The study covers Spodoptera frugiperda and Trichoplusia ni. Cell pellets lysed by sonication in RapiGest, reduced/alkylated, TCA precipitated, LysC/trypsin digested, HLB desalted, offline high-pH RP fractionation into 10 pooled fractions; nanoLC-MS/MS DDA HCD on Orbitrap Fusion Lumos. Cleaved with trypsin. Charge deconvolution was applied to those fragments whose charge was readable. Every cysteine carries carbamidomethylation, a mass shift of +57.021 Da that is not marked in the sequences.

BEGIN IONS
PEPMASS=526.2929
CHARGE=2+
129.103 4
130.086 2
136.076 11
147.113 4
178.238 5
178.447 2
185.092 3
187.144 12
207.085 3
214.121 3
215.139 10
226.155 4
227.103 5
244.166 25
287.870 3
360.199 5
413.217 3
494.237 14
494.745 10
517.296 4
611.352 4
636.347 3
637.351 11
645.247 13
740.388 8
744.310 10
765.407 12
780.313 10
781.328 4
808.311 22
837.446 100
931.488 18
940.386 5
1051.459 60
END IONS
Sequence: ITPEVVHEK (firm, 98%)
Molecular formula: C47H78N12O15; Monoisotopic mass: 1050.5710 Da; Mass error: +0.3 ppm; Bonds covered: 5 of 8; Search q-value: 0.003; Neutral mass: 1050.571 Da; Order not fixed by the main ion series: I1-T2, H7-E8
Assigned peaks:
  837.446 y7+
  187.144 a2+
  215.139 b2+
  740.388 y6+
  129.103 y1-H2O+
  147.113 y1+
  611.352 y5+
  413.217 y3+
  130.086 y1-NH3+